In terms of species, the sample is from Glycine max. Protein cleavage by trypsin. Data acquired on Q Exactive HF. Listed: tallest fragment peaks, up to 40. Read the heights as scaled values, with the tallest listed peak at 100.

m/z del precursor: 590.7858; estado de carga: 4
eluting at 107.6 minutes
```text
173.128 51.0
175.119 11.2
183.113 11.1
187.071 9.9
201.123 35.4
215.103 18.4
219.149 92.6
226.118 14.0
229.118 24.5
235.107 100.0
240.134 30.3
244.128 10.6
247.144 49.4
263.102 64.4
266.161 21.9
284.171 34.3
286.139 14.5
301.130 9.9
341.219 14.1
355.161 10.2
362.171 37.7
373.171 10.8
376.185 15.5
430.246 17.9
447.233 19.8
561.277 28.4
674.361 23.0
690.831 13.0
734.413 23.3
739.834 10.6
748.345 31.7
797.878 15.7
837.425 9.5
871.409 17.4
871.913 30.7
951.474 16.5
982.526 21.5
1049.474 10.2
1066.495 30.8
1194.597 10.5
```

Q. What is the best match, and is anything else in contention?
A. GSLDFVFVDADKDNYLNYHK
Estimated confidence: almost certain

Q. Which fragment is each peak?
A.
- 362.171: int(DFV)
- 284.171: y(2)
- 748.345: y(12) 2+
- 1066.495: y(8)
- 871.913: y(14) 2+ iso1
- 240.134: b(3)-H2O
- 561.277: y(4)
- 674.361: y(5)
- 266.161: y(2)-H2O
- 447.233: y(3)
- 871.409: y(14) 2+
- 951.474: y(7)
- 797.878: y(13) 2+
- 376.185: int(LDF)
- 286.139: int(VDA)
- 690.831: y(11) 2+
- 373.171: b(4)
- 739.834: y(12)-NH3 2+
- 1194.597: y(9)
- 1049.474: y(8)-NH3
- 355.161: b(4)-H2O
- 837.425: y(6)

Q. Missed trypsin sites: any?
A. The number of missed sites is 1: after K12.

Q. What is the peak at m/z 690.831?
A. Peak at m/z 690.831, assigned y(11) 2+: the last 11 residues (ADKDNYLNYHK), charge 2+.